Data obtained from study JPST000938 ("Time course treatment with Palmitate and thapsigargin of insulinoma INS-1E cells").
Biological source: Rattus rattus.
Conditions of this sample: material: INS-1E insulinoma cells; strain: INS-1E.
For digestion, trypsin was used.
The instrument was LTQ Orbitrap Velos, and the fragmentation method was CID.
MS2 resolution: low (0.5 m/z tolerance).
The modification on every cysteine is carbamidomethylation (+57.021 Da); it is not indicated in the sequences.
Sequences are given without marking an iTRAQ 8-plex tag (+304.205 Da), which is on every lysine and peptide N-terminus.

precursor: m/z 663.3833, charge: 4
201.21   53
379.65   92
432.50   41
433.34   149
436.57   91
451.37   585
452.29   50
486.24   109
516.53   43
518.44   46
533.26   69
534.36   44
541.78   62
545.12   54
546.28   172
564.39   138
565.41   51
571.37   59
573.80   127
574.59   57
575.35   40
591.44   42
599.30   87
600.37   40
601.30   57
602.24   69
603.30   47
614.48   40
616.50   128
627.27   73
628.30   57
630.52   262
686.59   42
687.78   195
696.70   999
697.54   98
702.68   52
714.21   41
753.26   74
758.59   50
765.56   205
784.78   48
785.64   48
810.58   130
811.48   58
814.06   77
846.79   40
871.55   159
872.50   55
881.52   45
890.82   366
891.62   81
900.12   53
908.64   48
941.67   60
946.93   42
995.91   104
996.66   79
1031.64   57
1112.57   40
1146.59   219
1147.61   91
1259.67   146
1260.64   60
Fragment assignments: 451.37 y1; 564.39 y2; 765.56 y4; 591.44 y8^2+; 696.70 y10^2+; 810.58 y12^2+; 890.82 y13^2+; 995.91 y15^2+; 758.59 b4; 871.55 b5; 436.57 b5^2+; 1031.64 b6; 1146.59 b7; 573.80 b7^2+; 1259.67 b8; 630.52 b8^2+; 881.52 y13-H2O^2+; 518.44 a2; 433.34 b1 or y1-H2O; 546.28 b2 or y2-H2O; 452.29 y1 isotope; 565.41 y2 isotope; 872.50 b5 isotope; 1147.61 b7 isotope; 1260.64 b8 isotope
Candidates, best first:
  QLDPLCDIPLVGFINSLK (high, 99%)
PTMs: only the fixed ones; Calculated mass: 2649.5025 Da; Error: +0.6 ppm; Bonds covered: 10 of 17; Residues the ladder does not order: Q1-D3, P9-L10, V11-I14, N15-S16